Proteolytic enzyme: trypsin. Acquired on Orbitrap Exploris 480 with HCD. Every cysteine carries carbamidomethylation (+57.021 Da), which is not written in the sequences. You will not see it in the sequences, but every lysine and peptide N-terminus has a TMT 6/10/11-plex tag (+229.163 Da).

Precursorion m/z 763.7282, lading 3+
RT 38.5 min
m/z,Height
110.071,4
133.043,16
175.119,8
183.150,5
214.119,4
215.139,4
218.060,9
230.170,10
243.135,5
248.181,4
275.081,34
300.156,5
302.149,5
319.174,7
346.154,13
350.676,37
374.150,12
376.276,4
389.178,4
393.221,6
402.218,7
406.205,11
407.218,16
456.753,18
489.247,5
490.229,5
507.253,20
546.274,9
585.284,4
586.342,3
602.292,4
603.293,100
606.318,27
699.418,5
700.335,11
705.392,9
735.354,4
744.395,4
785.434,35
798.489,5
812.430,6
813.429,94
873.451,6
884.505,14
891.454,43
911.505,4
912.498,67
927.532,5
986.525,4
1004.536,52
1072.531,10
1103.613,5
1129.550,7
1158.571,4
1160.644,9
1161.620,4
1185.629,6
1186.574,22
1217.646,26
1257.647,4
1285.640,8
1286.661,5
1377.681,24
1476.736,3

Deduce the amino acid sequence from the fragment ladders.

The precursor at m/z 763.7282 with charge 3+ has a neutral mass of 2288.163 Da.

y series, C-terminal end first, starting from the mass of water plus a proton (19.018):
y1 175.119: +156.101 = R
y3 319.174: +144.055 = possibly G + S
y4 406.205: +87.031 = S
y5 507.253: +101.048 = T
y6 606.318: +99.065 = V
y7 705.392: +99.074 = V
y ion 891.454: +186.062 = possibly W, or A + D, or E + G
y ion 1004.536: +113.082 = L/I
y ion 1103.613: +99.077 = V
y ion 1217.646: +114.033 = perhaps N, or G + G
y ion 1377.681: +160.035 = C(+57.02)
y ion 1476.736: +99.055 = V
Difference between MH+ and the last y ion: 812.43 = residues left unassigned

The b-ion series, read from the N-terminus, with a start of 1.007 (one proton):
b2 402.218: +401.211 = possibly D + G, after taking off the terminal +229.16
b3 489.247: +87.029 = S
b4 546.274: +57.027 = G
b5 603.293: +57.019 = G
b7 813.429: +210.136 = possibly L/I + P
b8 912.498: +99.069 = V
b9 1072.531: +160.033 = C(+57.02)
b10 1129.550: +57.019 = G
b11 1186.574: +57.024 = G
b12 1285.640: +99.066 = V

These singly charged ions give only part of the sequence: [401.211 Da]SGG[210.136 Da]VCGGVL[186.062 Da]VVTS[144.055 Da]R. Each L may be isoleucine.

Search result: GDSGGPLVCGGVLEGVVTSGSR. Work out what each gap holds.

401.211: [TMT6plex]-GD, 401.211 by calculation
210.136: PL, 210.137 by calculation
186.062: EG, 186.064 by calculation
144.055: GS, 144.053 by calculation
The whole peptide comes to 2288.163 Da, against 2288.163 measured.

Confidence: 99%
Peak labels: imm C(cam) 133.043 | y1 175.119 | internal GGV 214.119 | internal LE-CO 215.139 | internal CG 218.060 | whole tag 230.170 | internal LE 243.135 | internal CGG 275.081 | internal LEG 300.156 | y3-NH3 302.149 | y3 319.174 | internal VCGG 374.150 | y4-NH3 389.178 | b2 402.218 | y4 406.205 | b3 489.247 | y5-NH3 490.229 | y5 507.253 | b4 546.274 | b5-H2O 585.284 | b5 603.293 | y6 606.318 | y7 705.392 | y8-H2O 744.395 | a7 785.434 | b7 813.429 | y9-H2O 873.451 | a8 884.505 | y9 891.454 | b8 912.498 | y10-H2O 986.525 | y10 1004.536 | b9 1072.531 | y11 1103.613 | b10 1129.550 | a11 1158.571 | b11 1186.574 | y13 1217.646 | a12 1257.647 | b12 1285.640 | y14 1377.681 | y15 1476.736